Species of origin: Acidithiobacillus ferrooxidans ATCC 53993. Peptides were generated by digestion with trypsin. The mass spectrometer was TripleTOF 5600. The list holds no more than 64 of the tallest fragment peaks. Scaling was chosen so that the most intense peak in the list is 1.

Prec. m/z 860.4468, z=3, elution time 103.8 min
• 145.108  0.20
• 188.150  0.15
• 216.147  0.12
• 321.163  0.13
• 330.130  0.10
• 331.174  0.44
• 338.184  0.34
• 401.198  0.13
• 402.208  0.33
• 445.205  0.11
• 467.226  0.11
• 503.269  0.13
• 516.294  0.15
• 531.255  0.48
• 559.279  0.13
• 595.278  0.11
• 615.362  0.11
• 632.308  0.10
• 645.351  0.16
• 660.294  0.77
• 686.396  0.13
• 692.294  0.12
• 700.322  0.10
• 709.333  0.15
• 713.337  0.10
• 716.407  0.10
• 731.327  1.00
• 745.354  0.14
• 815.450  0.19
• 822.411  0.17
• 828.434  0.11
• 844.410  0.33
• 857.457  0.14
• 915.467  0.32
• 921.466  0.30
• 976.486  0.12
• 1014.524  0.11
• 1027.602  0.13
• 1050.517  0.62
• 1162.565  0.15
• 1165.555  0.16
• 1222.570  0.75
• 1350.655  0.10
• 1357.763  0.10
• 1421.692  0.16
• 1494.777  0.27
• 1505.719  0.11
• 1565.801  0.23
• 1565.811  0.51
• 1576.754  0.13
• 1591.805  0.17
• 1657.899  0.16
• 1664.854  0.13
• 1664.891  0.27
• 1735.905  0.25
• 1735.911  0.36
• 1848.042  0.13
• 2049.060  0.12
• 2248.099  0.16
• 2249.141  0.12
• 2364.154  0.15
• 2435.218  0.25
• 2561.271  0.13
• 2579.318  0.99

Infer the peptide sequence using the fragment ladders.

Converting the precursor at m/z 860.4468 (3+) to neutral mass gives 2578.319 Da.

y ladder, read from the C-terminal end, beginning with water plus a proton (19.018):
y2 338.184: +319.166 = perhaps R + Y (order unknown)
y3 467.226: +129.042 = E
y4 595.278: +128.052 = Q
y5 709.333: +114.055 = N
y6 822.411: +113.078 = L/I
y7 921.466: +99.055 = V
y8 1050.517: +129.051 = E
y9 1165.555: +115.038 = D
y10 1222.570: +57.015 = G
y11 1494.777: +272.207 = K(+144.10)
y12 1565.801: +71.024 = A
y13 1664.854: +99.053 = V
y14 1735.911: +71.057 = A
y ion 2049.060: +313.149 = a stretch of undetermined residues
y ion 2249.141: +200.081 = perhaps A + E (order unknown)
y ion 2364.154: +115.013 = D
Remainder from the last y ion to MH+: 215.17 = A with the terminal +144.10

For the b series, read from the N-terminus and start from a proton (1.007):
b1 216.147: +215.140 = A with the terminal +144.10
b2 331.174: +115.027 = D
b3 402.208: +71.034 = A
b4 531.255: +129.047 = E
b5 660.294: +129.039 = E
b6 731.327: +71.033 = A
b7 844.410: +113.083 = L/I
b8 915.467: +71.057 = A
b9 1014.524: +99.057 = V
b11 1357.763: +343.239 = perhaps A + K(+144.10) (order unknown)

From these steps alone: (+144.10)-ADAEEALAVAK(+144.10)GDEVLNQE{319.166}. L = Leu or Ile.

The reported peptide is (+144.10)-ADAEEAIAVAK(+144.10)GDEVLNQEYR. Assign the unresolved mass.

- YR: calculated 319.164, observed 319.166
Whole peptide: calculated 2578.312 Da, measured 2578.319.

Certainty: 0.99
Peak labels: 338.184 -> y(2), 467.226 -> y(3), 595.278 -> y(4), 709.333 -> y(5), 822.411 -> y(6), 921.466 -> y(7), 1050.517 -> y(8), 1165.555 -> y(9), 1222.570 -> y(10), 1494.777 -> y(11), 1565.801 -> y(12), 1664.854 -> y(13), 1735.911 -> y(14), 2049.060 -> y(17), 2249.141 -> y(19), 2364.154 -> y(20), 216.147 -> b(1), 331.174 -> b(2), 402.208 -> b(3), 531.255 -> b(4), 660.294 -> b(5), 731.327 -> b(6), 844.410 -> b(7), 915.467 -> b(8), 1014.524 -> b(9), 1357.763 -> b(11), 692.294 -> y(5)-NH3, 188.150 -> a(1), 2579.318 -> parent, 330.130 -> int. AEE, 516.294 -> int. AK(+144.10)GD, 145.108 -> intact tag